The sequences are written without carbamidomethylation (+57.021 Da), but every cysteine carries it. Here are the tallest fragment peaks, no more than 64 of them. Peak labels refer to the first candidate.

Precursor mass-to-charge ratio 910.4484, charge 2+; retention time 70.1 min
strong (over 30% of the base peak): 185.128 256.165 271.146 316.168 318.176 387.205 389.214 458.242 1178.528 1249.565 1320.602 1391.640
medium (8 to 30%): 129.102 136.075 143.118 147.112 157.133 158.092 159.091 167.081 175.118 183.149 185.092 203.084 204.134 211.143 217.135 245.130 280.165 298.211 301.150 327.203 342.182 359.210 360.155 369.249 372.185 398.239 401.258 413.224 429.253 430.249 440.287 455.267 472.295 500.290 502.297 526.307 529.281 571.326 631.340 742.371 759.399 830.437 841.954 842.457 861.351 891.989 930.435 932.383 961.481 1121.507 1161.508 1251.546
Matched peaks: 147.112 [y(1)]; 204.134 [y(2)]; 318.176 [y(3)]; 389.214 [y(4)]; 502.297 [y(5)]; 631.340 [y(6)]; 759.399 [y(7)]; 830.437 [y(8)]; 961.481 [y(9)]; 1121.507 [y(10)]; 1178.528 [y(11)]; 1249.565 [y(12)]; 1320.602 [y(13)]; 1391.640 [y(14)]; 185.128 [b(2)]; 316.168 [b(3)]; 429.253 [b(4)]; 500.290 [b(5)]; 571.326 [b(6)]; 129.102 [y(1)-H2O]; 301.150 [y(3)-NH3]; 372.185 [y(4)-NH3]; 742.371 [y(7)-NH3]; 1161.508 [y(11)-NH3]; 157.133 [a(2)]; 401.258 [a(4)]; 472.295 [a(5)]; 203.084 [internal-AM]; 217.135 [internal-ML-CO]; 245.130 [internal-ML]; 256.165 [internal-LAA]; 327.203 [internal-LAAA]; 387.205 [internal-AMLA]
Peptide candidates:
1. LAMLAAAGCMAQELANGK | 0.99
Precursor error: +1.8 ppm
Explained intensity: 65%
Cleavages seen: 16 of 17
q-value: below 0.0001
Residues whose order the peaks leave open: L1-A2

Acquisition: The sample under study is from Phaeodactylum tricornutum. Experimental condition: material: cells. The protease used was trypsin. The data come from Q Exactive Plus.